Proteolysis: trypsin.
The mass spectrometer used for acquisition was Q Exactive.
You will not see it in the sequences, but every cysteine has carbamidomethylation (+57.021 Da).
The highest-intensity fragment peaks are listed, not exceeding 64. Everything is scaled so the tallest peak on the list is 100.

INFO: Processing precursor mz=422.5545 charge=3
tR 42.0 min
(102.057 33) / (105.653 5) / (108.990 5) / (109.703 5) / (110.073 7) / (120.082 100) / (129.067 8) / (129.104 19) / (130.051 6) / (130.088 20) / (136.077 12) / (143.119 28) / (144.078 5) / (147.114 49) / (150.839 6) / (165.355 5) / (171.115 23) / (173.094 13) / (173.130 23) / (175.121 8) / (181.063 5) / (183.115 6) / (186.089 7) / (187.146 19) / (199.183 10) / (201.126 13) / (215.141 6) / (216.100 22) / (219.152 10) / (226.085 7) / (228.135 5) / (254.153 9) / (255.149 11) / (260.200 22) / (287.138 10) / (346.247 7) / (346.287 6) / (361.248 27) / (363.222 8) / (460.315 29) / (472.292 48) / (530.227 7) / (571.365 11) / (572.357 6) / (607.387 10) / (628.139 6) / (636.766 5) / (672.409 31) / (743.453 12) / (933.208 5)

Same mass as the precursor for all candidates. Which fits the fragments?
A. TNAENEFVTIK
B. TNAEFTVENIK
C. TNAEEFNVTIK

Choose A, TNAENEFVTIK. b and y ion matches: 8 for A, 4 for B and 6 for C.

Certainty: 99%
Fragment assignments: 102.057 -> E immonium | 120.082 -> F immonium | 129.104 -> y1-H2O | 130.088 -> y1-NH3 | 147.114 -> y1 | 216.100 -> b2 | 260.200 -> y2 | 287.138 -> b3 | 361.248 -> y3 | 460.315 -> y4 | 530.227 -> b5 | 607.387 -> y5